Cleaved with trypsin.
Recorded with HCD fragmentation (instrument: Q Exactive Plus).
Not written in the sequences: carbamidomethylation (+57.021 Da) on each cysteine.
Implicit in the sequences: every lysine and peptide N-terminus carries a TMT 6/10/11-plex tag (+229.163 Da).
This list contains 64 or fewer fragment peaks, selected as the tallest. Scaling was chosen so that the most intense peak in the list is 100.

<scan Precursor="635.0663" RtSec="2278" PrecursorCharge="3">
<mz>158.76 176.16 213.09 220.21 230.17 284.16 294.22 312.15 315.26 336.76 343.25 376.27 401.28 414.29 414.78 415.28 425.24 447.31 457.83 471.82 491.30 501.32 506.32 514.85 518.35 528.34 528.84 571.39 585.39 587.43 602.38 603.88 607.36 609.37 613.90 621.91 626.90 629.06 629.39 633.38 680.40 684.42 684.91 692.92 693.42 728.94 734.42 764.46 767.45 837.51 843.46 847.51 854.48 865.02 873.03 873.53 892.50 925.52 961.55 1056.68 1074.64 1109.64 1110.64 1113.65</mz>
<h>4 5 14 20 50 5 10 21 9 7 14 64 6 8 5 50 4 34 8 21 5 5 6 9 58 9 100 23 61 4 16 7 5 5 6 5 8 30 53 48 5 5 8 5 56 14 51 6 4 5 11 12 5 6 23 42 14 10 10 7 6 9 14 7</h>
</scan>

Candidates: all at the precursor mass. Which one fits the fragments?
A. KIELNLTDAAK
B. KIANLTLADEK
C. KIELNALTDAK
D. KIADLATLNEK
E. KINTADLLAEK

Result: A, KIELNLTDAAK.

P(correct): 99%
Peak identities: 528.84 (b5²⁺) | 376.27 (y1) | 585.39 (b6²⁺) | 518.35 (y3) | 693.42 (b8²⁺) | 629.39 (precursor-NH3³⁺) | 734.42 (y5) | 415.28 (b3²⁺) | 230.17 (whole tag) | 633.38 (y4) | 447.31 (y2) | 629.06 (precursor-H2O³⁺) | 471.82 (b4²⁺) | 728.94 (b9²⁺) | 847.51 (y6) | 294.22 (b1²⁺) | 961.55 (y7) | 684.91 (b8-NH3²⁺) | 626.90 (b7-H2O²⁺) | 1056.68 (b5) | 764.46 (b10²⁺) | 1074.64 (y8) | 684.42 (b8-H2O²⁺) | 501.32 (y3-NH3) | 587.43 (b1)
Likely co-fragmented peptide: LASYLDK (2+), giving 414.29 (b2) | 491.30 (y2) | 767.45 (y4) | 854.48 (y5) | 892.50 (b6) | 925.52 (y6)